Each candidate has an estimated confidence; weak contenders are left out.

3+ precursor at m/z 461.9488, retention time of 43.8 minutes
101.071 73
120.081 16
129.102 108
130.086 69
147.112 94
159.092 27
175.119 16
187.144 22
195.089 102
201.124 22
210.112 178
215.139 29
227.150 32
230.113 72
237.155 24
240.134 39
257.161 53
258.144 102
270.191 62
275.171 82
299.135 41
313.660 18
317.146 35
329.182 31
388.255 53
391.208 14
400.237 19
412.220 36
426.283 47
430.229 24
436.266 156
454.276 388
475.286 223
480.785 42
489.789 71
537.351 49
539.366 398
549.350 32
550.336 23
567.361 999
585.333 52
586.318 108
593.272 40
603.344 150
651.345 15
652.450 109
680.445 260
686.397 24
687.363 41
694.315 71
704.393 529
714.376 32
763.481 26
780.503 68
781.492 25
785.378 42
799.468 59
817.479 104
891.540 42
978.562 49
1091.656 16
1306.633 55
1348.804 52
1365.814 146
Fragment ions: [(147.112, "y1"), (275.171, "y2"), (388.255, "y3"), (475.286, "y4"), (603.344, "y5"), (704.393, "y6"), (817.479, "y7"), (270.191, "b2"), (454.276, "b4"), (567.361, "b5"), (680.445, "b6"), (781.492, "b7"), (129.102, "y1-H2O"), (130.086, "y1-NH3"), (257.161, "y2-H2O"), (258.144, "y2-NH3"), (585.333, "y5-H2O"), (586.318, "y5-NH3"), (687.363, "y6-NH3"), (799.468, "y7-H2O"), (400.237, "y7-H2O^2"), (175.119, "b3-H2O^2"), (436.266, "b4-H2O"), (549.350, "b5-H2O"), (550.336, "b5-NH3"), (763.481, "b7-H2O"), (891.540, "b8-H2O"), (978.562, "b9-H2O"), (489.789, "b9-H2O^2"), (1091.656, "b10-H2O"), (426.283, "a4"), (539.366, "a5"), (652.450, "a6"), (187.144, "internal LT-CO"), (201.124, "internal SL"), (215.139, "internal LT"), (230.113, "internal TQ"), (299.135, "internal TQS-H2O"), (317.146, "internal TQS"), (329.182, "internal QSL"), (430.229, "internal LTQS"), (101.071, "imm. Q")]
Possible identities:
1. RLPSLLTQSLQK (confidence 0.99)
Modifications: none; Molecular formula: C61H110N18O18; Explained intensity: 81%; Cleavages seen: 9 of 11; Source protein: EDC4-like protein pdc1 beta-propeller domain-containing protein (SMACR_04128, A0A8S8ZG54); Protein positions: 1319-1330; Residues the ladder does not order: R1-L2, P3-S4

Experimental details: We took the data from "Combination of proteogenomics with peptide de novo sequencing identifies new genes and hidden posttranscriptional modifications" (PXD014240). Sample organism: Sordaria macrospora. Sample conditions: strain: R19027 (wild type); genotype: wild type; genome: PRJNA391581; material: mycelium; time: 7 days; medium: BMM liquid medium; method: trypsin digestion, pH 8. Proteins were cut into peptides with trypsin.